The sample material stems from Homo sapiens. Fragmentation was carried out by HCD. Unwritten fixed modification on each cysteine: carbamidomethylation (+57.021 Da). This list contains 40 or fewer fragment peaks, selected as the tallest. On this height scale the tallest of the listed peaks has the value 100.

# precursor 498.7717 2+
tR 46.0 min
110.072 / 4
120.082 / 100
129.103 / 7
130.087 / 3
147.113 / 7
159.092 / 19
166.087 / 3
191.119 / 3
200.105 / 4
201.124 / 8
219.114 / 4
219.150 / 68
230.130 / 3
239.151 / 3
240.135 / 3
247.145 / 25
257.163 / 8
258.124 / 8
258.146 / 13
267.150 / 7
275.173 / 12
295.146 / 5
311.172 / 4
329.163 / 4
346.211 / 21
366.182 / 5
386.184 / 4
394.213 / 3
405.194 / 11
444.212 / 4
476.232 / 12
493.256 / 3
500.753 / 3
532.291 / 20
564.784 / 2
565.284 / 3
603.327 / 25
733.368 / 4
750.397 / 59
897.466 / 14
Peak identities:
imm. F	120.082
a2	219.150
y6	750.397
b2	247.145
y5	603.327
y3	346.211
y4	532.291
imm. W	159.092
y7	897.466
y2-NH3	258.146
internal FAWA	476.232
y2	275.173
internal FAW	405.194
internal AW	258.124
y2-H2O	257.163
internal FF-CO	267.150
y1-H2O	129.103
y1	147.113
internal FFA	366.182
internal FF	295.146
internal AQ	200.105
internal WAQ	386.184
internal FA	219.114
y6-NH3	733.368
internal AWA	329.163
internal AW-CO	230.130
b3	394.213
y1-NH3	130.087
internal FA-CO	191.119
Match: VFFAWAQK 99%
From protein: Phenylethanolamine N-methyltransferase (PNMT, P11086); Protein positions: 272-279; Protein's organism: Homo sapiens; Precursor neutral mass: 995.529 Da